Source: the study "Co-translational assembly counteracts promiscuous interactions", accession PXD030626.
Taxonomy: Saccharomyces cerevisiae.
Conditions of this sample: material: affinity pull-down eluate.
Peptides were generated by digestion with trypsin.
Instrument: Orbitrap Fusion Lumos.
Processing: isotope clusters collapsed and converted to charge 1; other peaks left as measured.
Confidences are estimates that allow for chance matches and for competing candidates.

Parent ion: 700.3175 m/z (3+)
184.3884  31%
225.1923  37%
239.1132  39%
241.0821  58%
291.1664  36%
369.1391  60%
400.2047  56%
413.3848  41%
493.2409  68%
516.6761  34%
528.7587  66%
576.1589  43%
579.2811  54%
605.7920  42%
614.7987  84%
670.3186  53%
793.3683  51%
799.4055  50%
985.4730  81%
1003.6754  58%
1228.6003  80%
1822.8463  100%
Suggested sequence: EEQQNNQATAGEHDASITR (prob. 90%)
Chemical formula: C82H131N29O36
Calculated mass: 2097.9312 Da
Error: -0.2 ppm
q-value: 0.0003
Protein: Serine/threonine-protein kinase YPK1 (YPK1, P12688)
Location: 31-49
Measured neutral mass: 2097.931 Da
Stretches of unproven order: E1-Q7, G11-E12, H13-R19
Interpreted peaks:
799.4055  y7
400.2047  y7^2
985.4730  y9
493.2409  y9^2
528.7587  y10^2
579.2811  y11^2
1228.6003  y12
614.7987  y12^2
605.7920  y12-H2O^2
670.3186  y13-NH3^2
1822.8463  y17-H2O
241.0821  b2-H2O
369.1391  b3-H2O